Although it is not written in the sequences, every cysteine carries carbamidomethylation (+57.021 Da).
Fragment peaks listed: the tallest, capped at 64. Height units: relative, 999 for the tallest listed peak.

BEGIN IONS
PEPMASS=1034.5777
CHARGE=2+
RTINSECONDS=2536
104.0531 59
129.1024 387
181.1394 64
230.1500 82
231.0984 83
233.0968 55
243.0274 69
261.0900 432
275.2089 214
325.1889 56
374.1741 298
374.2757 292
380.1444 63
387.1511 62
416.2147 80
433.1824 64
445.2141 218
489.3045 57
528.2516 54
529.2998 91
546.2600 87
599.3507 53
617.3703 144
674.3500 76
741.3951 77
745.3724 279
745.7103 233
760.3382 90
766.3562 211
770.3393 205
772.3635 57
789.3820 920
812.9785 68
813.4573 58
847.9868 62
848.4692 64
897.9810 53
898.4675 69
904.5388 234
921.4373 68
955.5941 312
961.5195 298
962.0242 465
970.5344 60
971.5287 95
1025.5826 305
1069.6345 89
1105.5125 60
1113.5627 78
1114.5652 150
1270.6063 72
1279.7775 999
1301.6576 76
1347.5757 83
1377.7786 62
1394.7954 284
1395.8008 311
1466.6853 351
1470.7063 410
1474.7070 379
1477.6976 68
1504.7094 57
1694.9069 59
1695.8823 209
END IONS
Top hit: MEIATKDPLNPIKQDVKK (99%)
Mods: none
Molecular formula: C91H158N24O28S
Matched intensity: 63%
Cleavages seen: 13 of 17
Protein match: Inorganic pyrophosphatase (PPA1, Q15181)
Protein positions: 58-75
Observed mass: 2067.141 Da
Order not fixed by the main ion series: M1-E2, P8-L9, P11-K13
Ion assignments: imm M 104.0531 | y_1-H2O 129.1024 | TK internal 230.1500 | a_2 233.0968 | b_2 261.0900 | y_2 275.2089 | PLN internal 325.1889 | b_3 374.1741 | y_3 374.2757 | ATKD internal 416.2147 | b_4 445.2141 | y_4 489.3045 | b_5-H2O 528.2516 | b_5 546.2600 | y_5-H2O 599.3507 | y_5 617.3703 | b_6 674.3500 | b_7-NH3 772.3635 | b_7 789.3820 | y_15++ 847.9868 | y_16++ 904.5388 | y_8 955.5941 | b_17++ 961.5195 | b_17++ isotope 962.0242 | precursor-H2O++ 1025.5826 | y_9 1069.6345 | b_10 1113.5627 | y_11 1279.7775 | y_12-NH3 1377.7786 | y_12 1394.7954 | y_12 isotope 1395.8008

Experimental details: Source species: Homo sapiens. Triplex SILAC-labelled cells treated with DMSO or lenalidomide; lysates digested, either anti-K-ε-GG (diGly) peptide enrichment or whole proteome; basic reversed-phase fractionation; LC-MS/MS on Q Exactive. Sample details: extract: whole proteome; method: triplex SILAC (light/medium/heavy), basic reversed-phase fractionation, Q Exactive; silac mix: light DMSO, medium lenalidomide 1 uM, heavy lenalidomide 10 uM; fraction: 06. Proteolysis: trypsin. Fragmentation | HCD.